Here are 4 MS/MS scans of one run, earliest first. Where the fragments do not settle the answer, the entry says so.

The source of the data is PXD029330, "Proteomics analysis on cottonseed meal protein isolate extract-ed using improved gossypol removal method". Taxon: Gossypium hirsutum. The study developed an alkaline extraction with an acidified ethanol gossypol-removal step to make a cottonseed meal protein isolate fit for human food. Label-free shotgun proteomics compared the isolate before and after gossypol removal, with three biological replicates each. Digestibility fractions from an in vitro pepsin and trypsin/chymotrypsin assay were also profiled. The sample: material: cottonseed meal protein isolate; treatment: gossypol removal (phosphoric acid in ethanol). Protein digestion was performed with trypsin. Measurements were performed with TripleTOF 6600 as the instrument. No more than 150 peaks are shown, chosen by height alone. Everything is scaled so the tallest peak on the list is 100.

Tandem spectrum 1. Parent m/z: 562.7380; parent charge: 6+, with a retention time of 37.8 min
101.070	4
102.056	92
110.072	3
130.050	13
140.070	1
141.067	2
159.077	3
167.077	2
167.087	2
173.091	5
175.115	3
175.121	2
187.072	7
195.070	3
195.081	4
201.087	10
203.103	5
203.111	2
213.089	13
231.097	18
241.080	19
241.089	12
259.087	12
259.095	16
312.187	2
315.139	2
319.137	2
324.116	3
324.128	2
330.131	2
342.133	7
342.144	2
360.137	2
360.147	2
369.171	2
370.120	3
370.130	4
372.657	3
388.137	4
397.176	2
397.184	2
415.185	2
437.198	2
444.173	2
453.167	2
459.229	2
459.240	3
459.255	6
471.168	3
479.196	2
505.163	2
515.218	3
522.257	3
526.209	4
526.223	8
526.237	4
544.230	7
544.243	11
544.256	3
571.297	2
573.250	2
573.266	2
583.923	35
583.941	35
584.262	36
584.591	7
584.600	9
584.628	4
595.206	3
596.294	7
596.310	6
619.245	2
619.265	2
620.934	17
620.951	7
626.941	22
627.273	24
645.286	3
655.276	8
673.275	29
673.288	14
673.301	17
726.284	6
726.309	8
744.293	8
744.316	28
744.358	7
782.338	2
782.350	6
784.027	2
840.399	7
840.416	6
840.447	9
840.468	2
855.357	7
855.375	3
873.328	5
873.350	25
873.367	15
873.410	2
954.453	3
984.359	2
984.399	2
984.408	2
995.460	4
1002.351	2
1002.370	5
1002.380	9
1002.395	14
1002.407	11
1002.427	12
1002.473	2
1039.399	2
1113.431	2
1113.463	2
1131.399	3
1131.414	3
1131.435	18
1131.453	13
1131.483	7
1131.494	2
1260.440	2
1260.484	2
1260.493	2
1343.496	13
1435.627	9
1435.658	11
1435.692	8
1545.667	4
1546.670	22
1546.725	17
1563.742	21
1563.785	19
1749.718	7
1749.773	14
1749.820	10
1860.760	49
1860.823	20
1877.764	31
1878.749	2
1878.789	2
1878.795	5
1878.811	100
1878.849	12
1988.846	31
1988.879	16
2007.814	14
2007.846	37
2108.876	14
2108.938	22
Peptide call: EREEEAEEEETEEGEQEQSHNPFHFHR via the M+3 peak - 0.98
Peak labels: y1 175.115 | y3 459.240 | y4 596.310 | y6 840.416 | y7 954.453 | y11 1435.658 | y12 1563.742 | y12(2+) 782.350 | y14 1749.773 | y14(3+) 583.941 | y15 1878.811 | y15(3+) 626.941 | y16 2007.846 | y17 2108.938 | b3 415.185 | b4 544.230 | b5 673.275 | b6 744.316 | b6(2+) 372.657 | b7 873.350 | b8 1002.407 | b9 1131.435 | b10 1260.484 | y10-NH3(2+) 645.286 | y12-H2O 1545.667 | y12-NH3 1546.670 | y15-H2O 1860.823 | b3-H2O 397.176 | b4-H2O 526.223 | b5-H2O 655.276 | b6-H2O 726.309 | b7-H2O 855.357 | b8-H2O 984.399 | b9-H2O 1113.431 | b11-H2O 1343.496 | a1 102.056 | int(EA-CO) 173.091 | int(EA) 201.087 | int(ET-CO) 203.103 | int(ET) 231.097 | int(EET) 360.137 | Q immonium 101.070 | H immonium 110.072 | y15(3+)+i 627.273

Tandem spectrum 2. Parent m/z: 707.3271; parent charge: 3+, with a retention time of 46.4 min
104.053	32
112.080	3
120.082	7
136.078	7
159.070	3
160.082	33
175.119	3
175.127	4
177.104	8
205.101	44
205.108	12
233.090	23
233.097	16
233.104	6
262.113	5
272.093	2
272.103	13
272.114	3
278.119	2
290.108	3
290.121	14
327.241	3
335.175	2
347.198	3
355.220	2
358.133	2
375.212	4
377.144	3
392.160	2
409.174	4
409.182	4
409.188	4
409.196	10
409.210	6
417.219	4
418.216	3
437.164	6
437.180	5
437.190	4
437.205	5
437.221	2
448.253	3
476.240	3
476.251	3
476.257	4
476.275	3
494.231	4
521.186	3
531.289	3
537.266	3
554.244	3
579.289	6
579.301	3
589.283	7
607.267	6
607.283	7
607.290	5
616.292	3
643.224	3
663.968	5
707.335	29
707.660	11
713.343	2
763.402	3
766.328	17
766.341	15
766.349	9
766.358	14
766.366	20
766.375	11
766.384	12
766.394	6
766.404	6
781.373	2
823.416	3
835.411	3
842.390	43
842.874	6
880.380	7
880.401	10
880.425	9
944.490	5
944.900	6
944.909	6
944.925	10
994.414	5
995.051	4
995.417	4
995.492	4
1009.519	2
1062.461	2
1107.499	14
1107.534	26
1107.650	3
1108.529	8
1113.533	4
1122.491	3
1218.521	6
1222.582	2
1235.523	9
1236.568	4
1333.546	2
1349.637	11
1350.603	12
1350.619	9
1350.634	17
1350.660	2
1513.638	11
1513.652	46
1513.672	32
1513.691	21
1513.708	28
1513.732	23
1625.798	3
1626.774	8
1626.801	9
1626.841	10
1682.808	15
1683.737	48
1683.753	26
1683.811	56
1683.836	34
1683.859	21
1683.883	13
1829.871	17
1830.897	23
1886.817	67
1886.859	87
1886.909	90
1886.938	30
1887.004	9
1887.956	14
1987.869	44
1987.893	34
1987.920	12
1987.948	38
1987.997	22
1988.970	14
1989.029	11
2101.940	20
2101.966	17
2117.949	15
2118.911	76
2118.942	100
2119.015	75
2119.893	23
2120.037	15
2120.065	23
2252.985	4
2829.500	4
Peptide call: MTGFGLYNQ[Deamidated]NINPDHNQR - 0.75 or MTGFGLYN[Deamidated]QNINPDHNQR - 0.20
Peak labels under the best match: y1 175.119 | y3 417.219 | y6 766.358 | y7 880.401 | y9 1107.534 | y10 1236.568 | y11 1350.619 | y12 1513.672 | y13 1626.774 | y14 1683.811 | y14(2+) 842.390 | b2 233.097 | b3 290.121 | b4 437.190 | b6 607.290 | b3-H2O 272.103 | b6-H2O 589.283 | a2 205.101 | a4 409.188 | a6 579.301 | M immonium 104.053 | F immonium 120.082 | Y immonium 136.078 | y9+i 1108.529

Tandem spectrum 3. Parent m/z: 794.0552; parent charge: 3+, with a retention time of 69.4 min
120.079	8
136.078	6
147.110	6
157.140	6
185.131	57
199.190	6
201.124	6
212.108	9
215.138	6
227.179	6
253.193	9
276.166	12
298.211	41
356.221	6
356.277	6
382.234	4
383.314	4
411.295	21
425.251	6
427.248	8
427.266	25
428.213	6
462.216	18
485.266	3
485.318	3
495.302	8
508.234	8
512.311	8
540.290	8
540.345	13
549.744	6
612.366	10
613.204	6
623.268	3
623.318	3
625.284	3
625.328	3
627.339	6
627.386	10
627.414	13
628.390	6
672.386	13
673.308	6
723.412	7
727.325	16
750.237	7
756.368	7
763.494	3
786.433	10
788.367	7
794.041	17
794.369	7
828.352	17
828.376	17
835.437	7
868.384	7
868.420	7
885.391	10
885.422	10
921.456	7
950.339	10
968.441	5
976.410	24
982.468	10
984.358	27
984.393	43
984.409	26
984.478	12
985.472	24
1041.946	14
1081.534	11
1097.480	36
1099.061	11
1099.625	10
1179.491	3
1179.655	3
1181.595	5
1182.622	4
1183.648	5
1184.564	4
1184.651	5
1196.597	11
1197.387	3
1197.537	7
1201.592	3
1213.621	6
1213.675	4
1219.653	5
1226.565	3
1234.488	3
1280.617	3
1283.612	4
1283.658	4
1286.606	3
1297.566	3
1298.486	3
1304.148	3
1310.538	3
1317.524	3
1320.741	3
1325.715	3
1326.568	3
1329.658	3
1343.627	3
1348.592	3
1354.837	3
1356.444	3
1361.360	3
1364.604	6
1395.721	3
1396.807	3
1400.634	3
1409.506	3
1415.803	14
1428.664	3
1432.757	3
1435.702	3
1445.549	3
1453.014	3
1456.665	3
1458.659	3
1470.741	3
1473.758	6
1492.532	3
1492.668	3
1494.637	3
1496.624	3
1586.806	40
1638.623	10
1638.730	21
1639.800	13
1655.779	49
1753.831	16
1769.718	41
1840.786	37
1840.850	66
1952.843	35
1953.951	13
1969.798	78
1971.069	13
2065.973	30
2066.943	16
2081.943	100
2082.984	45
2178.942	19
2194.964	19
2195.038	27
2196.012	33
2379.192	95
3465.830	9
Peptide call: IAILEANPNTFVLPHHC[Trioxidation]DAEK - 0.85
Peak labels: y1 147.110 | y4 462.216 | y5 613.204 | y8 984.393 | y9 1097.480 | y11 1343.627 | y14 1655.779 | y14(2+) 828.376 | y15(2+) 885.391 | y16 1840.850 | y18 2082.984 | y19 2196.012 | y20(3+) 756.368 | b2 185.131 | b3 298.211 | b4 411.295 | b5 540.345 | b11 1184.651 | b13 1396.807 | y10-NH3 1179.491 | y11-NH3 1326.568 | y14-NH3 1638.730 | y17-NH3 1952.843 | y18-NH3 2065.973 | precursor-NH3(3+) 788.367 | int(ILE) 356.221 | int(LEAN) 428.213 | int(LPHH) 485.266 | F immonium 120.079

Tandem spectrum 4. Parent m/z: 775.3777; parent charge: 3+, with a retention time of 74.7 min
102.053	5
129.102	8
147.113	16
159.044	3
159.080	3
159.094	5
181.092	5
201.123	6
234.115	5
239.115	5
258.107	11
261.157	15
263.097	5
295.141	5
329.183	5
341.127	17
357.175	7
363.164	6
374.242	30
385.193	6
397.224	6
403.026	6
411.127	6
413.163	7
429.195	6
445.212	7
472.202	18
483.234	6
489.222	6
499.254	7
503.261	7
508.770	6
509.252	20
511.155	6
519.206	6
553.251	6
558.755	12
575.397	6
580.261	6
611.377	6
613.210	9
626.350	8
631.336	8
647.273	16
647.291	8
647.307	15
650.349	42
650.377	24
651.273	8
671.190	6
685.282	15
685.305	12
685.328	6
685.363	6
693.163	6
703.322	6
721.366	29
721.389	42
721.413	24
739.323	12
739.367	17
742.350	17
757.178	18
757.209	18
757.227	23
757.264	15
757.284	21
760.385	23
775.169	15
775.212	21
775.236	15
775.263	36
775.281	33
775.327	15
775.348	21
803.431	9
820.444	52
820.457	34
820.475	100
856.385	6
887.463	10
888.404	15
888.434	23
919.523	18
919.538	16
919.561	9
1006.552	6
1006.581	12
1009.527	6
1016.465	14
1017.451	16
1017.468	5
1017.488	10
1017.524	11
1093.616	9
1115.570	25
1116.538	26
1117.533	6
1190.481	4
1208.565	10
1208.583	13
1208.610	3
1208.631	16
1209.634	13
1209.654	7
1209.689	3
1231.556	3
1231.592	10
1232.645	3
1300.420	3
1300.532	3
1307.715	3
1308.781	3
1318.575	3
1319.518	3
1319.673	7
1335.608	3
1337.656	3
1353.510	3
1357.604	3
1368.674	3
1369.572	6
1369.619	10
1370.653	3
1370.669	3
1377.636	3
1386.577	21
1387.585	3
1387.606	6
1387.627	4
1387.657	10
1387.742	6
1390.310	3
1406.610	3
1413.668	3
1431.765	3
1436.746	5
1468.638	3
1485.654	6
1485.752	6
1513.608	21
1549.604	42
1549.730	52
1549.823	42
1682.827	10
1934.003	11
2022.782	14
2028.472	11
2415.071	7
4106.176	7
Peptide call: N[Deamidated]FQQQLQEVDSSVVAFEINK - 0.65 or NFQQQ[Deamidated]LQEVDSSVVAFEINK - 0.10 or NFQQ[Deamidated]QLQEVDSSVVAFEINK - 0.05
Peak labels under the best match: y1 147.113 | y2 261.157 | y3 374.242 | y5 650.349 | y6 721.389 | y7 820.457 | y8 919.523 | y9 1006.552 | y11 1208.631 | y13 1436.746 | y17 1934.003 | b5 647.273 | b7 888.434 | b8 1017.451 | b9 1116.538 | b10 1231.556 | b11 1318.575 | y1-H2O 129.102 | y7-NH3 803.431 | b6-H2O 742.350 | b12-H2O 1387.606 | a3 363.164 | int(QEV) 357.175 | int(QEVD) 472.202 | int(QLQE) 499.254 | b9+i 1117.533 | y11+i 1209.634